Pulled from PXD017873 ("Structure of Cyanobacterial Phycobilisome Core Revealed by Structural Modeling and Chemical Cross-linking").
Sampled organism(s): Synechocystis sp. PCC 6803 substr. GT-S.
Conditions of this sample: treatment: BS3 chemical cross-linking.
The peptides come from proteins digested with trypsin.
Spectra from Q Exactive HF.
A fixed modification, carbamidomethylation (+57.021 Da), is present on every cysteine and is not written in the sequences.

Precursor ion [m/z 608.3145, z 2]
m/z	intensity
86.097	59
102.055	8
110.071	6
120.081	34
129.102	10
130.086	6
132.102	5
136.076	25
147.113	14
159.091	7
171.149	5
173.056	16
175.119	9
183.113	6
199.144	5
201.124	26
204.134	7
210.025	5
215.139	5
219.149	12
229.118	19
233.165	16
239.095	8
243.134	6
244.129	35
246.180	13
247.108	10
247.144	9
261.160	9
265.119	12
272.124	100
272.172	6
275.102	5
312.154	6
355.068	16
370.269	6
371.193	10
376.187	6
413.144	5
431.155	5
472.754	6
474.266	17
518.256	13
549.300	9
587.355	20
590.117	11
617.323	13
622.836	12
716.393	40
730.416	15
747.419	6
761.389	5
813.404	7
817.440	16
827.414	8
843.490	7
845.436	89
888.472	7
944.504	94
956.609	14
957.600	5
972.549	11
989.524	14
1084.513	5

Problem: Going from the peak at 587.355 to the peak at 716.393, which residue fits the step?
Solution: The gap equals 129.038 and corresponds to glutamate (E), which has a residue mass of 129.043.

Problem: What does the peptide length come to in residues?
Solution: The peptide is 11 residues long.

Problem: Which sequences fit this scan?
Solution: DGVVEEIRGEL - 99%

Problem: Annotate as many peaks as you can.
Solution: 132.102 y_1, 474.266 y_4, 587.355 y_5, 716.393 y_6, 845.436 y_7, 944.504 y_8, 472.754 y_8++, 173.056 b_2, 272.124 b_3, 371.193 b_4, 243.134 y_2-H2O, 244.129 a_3, 171.149 internal-VV-CO, 199.144 internal-VV, 201.124 internal-VE-CO, 229.118 internal-VE, 86.097 imm(L/I), 102.055 imm(E)

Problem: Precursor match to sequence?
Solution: Calc. m/z 608.3144, error +0.1 ppm.

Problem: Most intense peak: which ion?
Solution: The annotation at m/z 272.124 is b_3, which stands for the first 3 residues (DGV), charge 1+.

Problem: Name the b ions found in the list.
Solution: b2, b3 and b4.